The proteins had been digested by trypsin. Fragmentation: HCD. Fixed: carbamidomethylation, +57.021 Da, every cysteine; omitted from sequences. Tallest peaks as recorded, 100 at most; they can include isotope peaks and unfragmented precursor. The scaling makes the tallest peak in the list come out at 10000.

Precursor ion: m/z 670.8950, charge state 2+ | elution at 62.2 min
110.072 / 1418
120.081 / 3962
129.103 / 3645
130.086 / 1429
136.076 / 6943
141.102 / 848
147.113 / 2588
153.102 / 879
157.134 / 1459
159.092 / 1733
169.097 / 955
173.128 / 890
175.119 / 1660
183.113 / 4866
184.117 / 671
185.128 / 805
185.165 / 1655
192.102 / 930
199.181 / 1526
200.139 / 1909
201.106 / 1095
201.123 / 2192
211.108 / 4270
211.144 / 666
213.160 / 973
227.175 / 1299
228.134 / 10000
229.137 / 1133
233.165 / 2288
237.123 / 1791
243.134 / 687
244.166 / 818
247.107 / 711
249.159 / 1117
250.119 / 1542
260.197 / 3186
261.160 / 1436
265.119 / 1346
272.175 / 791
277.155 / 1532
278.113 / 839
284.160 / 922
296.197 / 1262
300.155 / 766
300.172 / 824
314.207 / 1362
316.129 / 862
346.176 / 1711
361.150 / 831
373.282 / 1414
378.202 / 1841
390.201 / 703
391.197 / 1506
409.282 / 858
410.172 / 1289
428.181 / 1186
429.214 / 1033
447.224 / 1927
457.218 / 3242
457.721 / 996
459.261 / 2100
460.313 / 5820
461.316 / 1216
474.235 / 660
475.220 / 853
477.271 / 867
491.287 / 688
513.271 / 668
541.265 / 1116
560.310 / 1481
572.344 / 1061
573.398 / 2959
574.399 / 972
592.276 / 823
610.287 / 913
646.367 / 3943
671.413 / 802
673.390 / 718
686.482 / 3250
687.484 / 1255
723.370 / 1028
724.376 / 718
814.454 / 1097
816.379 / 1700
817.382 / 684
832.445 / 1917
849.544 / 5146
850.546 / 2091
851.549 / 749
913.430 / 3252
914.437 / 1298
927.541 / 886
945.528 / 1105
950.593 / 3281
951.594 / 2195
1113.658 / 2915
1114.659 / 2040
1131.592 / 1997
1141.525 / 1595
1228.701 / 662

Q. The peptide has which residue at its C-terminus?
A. Lysine, K.

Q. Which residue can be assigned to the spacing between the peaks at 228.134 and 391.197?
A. Delta = 163.063; match: tyrosine (Y) (residue mass 163.063).

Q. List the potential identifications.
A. LNYTYLISILK - firm

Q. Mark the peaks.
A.
228.13 b2
136.08 immonium Y
460.31 y4
849.54 y7
211.11 b2-NH3
129.10 y1-H2O
950.59 y8
686.48 y6
260.20 y2
573.40 y5
1113.66 y9
147.11 y1
951.59 y8+i
850.55 y7+i
1114.66 y9+i
200.14 a2
378.20 internal-TYL
391.20 b3
130.09 y1-NH3
373.28 y3
314.21 internal-LIS
410.17 internal-YTY-H2O
296.20 internal-LIS-H2O
687.48 y6+i
461.32 y4+i
428.18 internal-YTY
229.14 b2+i
541.27 internal-YTYL
574.40 y5+i
477.27 internal-YLIS
475.22 b4-NH3
851.55 y7+2i
491.29 internal-TYLI
474.24 b4-H2O

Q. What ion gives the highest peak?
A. m/z 228.134 is identified as b2, representing the first 2 residues (LN), charge 1+.

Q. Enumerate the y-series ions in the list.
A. y1, y2, y3, y4, y5, y6, y7, y8 and y9.

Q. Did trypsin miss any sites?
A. No missed sites.

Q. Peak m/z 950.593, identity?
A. Assignment for m/z 950.593: y8, i.e. the last 8 residues (TYLISILK), charge 1+.